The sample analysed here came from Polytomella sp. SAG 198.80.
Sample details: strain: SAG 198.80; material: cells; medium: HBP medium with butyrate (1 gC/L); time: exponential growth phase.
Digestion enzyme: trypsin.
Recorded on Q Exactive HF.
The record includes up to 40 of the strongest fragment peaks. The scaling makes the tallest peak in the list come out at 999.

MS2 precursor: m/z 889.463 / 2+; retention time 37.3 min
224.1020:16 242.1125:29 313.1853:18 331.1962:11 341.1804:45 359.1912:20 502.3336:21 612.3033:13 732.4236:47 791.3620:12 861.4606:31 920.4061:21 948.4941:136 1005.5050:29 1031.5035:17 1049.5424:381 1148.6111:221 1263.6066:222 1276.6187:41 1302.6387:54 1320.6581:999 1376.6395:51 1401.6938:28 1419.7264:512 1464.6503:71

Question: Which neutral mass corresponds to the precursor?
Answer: From (m/z − 1.00728) × 2 we get 1776.911 Da.

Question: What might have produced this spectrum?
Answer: ATSVVGDVTSETELTLR, almost certain

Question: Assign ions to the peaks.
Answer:
502.33 y(4)
732.42 y(6)
861.46 y(7)
948.49 y(8)
1049.54 y(9)
1148.61 y(10)
1320.66 y(12)
1419.73 y(13)
359.19 b(4)
1302.64 y(12)-H2O
242.11 b(3)-H2O
341.18 b(4)-H2O
331.20 a(4)

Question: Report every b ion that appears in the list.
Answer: b4.

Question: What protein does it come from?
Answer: Alpha-glucan water dikinase-like N-terminal Ig-like domain-containing protein (PPAR00522_LOCUS11356, A0A7S0UXU7, Polytomella parva), residues 77 to 93.

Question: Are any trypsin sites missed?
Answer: None were missed.

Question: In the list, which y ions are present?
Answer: y4, y6, y7, y8, y9, y10, y12 and y13.